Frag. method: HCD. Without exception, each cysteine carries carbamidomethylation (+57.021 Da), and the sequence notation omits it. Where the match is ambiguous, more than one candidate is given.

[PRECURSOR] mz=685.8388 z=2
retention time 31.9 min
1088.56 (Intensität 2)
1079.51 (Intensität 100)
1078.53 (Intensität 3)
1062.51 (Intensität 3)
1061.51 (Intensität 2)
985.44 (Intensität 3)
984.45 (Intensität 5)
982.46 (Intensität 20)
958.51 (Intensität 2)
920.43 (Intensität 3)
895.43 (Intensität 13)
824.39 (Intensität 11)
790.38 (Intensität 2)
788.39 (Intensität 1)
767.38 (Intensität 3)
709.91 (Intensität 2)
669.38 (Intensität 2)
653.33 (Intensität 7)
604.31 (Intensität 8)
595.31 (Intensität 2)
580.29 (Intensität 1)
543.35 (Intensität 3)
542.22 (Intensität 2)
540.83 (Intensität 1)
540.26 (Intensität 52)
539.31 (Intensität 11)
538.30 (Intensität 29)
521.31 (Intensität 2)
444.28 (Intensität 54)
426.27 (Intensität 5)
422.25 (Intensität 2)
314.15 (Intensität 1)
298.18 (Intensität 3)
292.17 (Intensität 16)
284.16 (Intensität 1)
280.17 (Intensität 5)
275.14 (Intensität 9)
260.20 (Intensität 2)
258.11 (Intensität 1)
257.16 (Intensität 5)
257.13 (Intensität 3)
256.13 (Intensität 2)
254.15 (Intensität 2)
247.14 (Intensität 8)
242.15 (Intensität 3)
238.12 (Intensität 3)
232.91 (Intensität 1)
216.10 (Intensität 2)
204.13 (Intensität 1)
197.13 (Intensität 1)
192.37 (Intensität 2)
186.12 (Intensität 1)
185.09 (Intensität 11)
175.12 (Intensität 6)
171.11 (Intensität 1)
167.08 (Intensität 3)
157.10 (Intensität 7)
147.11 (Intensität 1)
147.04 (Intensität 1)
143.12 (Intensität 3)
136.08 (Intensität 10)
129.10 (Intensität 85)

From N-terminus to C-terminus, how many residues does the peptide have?
12 residues long.

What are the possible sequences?
1. YKPSAGNN[+0.9840]SLYR 98%

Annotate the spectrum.
136.08 immonium Y, 157.10 int(PS-CO), 167.08 int(PS-H2O), 175.12 y1, 185.09 int(PS), 216.10 int(SAG), 238.12 int(PSA-H2O), 256.13 int(PSA), 275.14 b2-NH3, 292.17 b2, 538.30 y4, 540.26 y10²⁺, 542.22 int(PSAGNN[+0.9840]), 604.31 b6, 653.33 y5, 824.39 y7, 895.43 y8, 982.46 y9, 1061.51 y10-H2O, 1062.51 y10-H2O 13C, 1079.51 y10

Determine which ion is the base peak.
m/z 1079.51 is due to y10, that is, the last 10 residues (PSAGNNSLYR), charge 1+.

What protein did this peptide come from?
Beta-2-glycoprotein 1 (APOH, P02749), residues 156 to 167.